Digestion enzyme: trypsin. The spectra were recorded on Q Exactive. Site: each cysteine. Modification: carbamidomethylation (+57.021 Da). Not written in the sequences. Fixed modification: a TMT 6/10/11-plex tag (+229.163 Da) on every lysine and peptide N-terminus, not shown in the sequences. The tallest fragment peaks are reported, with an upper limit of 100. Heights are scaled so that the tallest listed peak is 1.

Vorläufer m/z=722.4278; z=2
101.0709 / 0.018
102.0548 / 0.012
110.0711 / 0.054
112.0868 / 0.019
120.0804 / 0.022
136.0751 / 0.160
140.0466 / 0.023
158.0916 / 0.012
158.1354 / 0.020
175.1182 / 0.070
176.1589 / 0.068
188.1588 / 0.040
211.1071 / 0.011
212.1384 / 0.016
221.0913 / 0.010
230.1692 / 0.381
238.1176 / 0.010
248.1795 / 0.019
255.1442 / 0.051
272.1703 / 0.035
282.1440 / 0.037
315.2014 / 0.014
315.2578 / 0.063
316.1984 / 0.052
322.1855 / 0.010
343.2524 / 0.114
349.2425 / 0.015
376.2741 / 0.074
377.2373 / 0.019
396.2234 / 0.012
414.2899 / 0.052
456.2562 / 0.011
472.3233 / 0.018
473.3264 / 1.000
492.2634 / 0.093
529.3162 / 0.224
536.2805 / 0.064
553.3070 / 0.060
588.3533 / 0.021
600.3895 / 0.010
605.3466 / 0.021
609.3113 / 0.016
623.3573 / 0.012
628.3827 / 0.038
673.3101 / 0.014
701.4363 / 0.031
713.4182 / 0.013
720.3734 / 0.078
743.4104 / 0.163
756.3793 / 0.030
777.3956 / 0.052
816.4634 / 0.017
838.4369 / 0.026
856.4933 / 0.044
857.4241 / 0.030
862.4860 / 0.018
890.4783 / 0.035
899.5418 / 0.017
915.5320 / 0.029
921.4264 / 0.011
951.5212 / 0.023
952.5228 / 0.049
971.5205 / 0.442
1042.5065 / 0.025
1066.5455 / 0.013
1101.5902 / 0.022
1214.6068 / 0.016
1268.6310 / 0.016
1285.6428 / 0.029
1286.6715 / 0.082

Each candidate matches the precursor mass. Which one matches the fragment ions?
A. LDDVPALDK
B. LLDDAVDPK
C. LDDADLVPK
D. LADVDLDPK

D, peptide LADVDLDPK. b and y ions matched in the spectrum: 3 for A, 7 for B, 5 for C and 14 for D.

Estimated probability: 0.99
Fragment ions:
cleaved tag: 230.1692
a(1): 315.2578
b(1): 343.2524
y(1): 376.2741
b(2): 414.2899
y(2): 473.3264
b(3): 529.3162
y(3): 588.3533
a(4): 600.3895
b(4): 628.3827
y(4): 701.4363
precursor-H2O++: 713.4182
b(5): 743.4104
y(5): 816.4634
b(6): 856.4933
y(6): 915.5320
b(7): 971.5205
y(8): 1101.5902